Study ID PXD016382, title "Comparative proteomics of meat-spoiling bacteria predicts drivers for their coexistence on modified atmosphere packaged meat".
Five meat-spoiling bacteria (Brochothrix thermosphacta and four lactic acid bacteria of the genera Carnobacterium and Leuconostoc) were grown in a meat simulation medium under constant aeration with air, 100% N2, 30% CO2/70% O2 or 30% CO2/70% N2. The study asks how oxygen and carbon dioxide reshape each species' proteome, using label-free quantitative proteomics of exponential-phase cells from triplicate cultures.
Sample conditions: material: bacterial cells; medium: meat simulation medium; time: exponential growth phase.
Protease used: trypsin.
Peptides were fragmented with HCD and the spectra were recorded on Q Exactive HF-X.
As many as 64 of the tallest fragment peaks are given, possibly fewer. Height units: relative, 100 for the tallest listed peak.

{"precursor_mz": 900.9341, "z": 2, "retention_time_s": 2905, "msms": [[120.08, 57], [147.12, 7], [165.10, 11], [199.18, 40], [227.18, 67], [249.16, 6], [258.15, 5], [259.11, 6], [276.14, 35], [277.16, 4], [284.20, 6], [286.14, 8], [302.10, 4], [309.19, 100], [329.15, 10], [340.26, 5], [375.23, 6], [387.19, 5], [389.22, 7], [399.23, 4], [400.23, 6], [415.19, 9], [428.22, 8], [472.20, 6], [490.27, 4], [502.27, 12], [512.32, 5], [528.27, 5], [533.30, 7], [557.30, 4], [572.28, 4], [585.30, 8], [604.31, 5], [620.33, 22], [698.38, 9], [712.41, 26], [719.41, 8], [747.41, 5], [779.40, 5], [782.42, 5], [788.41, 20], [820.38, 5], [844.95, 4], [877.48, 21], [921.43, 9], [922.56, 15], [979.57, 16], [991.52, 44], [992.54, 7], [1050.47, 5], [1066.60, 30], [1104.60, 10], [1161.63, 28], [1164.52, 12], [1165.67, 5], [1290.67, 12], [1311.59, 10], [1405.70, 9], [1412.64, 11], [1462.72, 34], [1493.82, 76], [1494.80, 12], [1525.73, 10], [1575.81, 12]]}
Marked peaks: y1 at 147.12, y5 at 604.31, y7 at 820.38, y8 at 921.43, y9 at 1050.47, y10 at 1164.52, y11 at 1311.59, y12 at 1412.64, y13 at 1525.73, b2 at 276.14, b3 at 389.22, b4 at 490.27, y2-18 at 258.15, y3-17 at 387.19, b2-17 at 259.11, F immonium at 120.08
Possible identities:
* FQLTFNETSEAEQEK 0.99
Modifications: none
Precursor error: +17.9 ppm
Matched intensity: 20%
Bond coverage: 9 of 14